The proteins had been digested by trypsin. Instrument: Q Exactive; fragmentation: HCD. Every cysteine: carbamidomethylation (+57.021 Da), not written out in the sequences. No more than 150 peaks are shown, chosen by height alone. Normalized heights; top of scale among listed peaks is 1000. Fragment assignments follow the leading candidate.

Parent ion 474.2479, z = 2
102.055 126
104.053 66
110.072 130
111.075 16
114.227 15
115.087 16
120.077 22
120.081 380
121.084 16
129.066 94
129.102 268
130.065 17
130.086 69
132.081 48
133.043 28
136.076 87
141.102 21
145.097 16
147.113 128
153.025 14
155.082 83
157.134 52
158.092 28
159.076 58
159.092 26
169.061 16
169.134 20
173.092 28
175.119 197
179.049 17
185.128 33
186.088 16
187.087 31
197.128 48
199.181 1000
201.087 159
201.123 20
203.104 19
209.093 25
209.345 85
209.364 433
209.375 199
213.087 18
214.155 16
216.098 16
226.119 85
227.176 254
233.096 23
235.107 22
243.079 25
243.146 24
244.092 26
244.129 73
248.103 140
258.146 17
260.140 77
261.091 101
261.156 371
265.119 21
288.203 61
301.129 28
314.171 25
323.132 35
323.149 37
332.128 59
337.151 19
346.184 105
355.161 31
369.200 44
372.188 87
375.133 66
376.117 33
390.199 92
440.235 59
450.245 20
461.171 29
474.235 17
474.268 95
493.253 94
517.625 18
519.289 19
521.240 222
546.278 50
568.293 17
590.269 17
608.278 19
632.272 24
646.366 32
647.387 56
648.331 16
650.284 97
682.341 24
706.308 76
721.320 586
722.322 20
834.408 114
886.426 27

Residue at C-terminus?
K, that is, lysine.

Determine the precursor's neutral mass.
It is 946.481 Da, since (m/z − 1.00728) × 2 gives that value.

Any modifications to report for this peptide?
No, there is none to report.

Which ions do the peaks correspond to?
147.113 = y1 +K, 261.156 = y2 +N, 390.199 = y3 +E, 521.240 = y4 +M, 650.284 = y5 +E, 721.320 = y6 +A, 834.408 = y7 +L, 227.176 = b2 +LL, 129.102 = y1-H2O, 130.086 = y1-NH3, 243.146 = y2-H2O, 244.129 = y2-NH3, 372.188 = y3-H2O, 632.272 = y5-H2O, 199.181 = a2, 157.134 = internal LA-CO, 173.092 = internal AE-CO, 185.128 = internal LA, 201.087 = internal AE, 216.098 = internal EN-CO, 233.096 = internal EM-CO, 243.079 = internal EM-H2O, 244.092 = internal EN, 261.091 = internal EM, 314.171 = internal LAE, 332.128 = internal AEM, 375.133 = internal MEN, 461.171 = internal AEME, 102.055 = immonium E, 104.053 = immonium M

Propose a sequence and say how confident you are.
LLAEMENK
Match confidence: confident
Further peaks fit a co-eluting peptide: ANHFVEGGDFGNR (3+), giving 175.119 = y1, 186.088 = b2, 323.149 = b3, 346.184 = y3, 493.253 = y4, 608.278 = y5, 722.322 = y7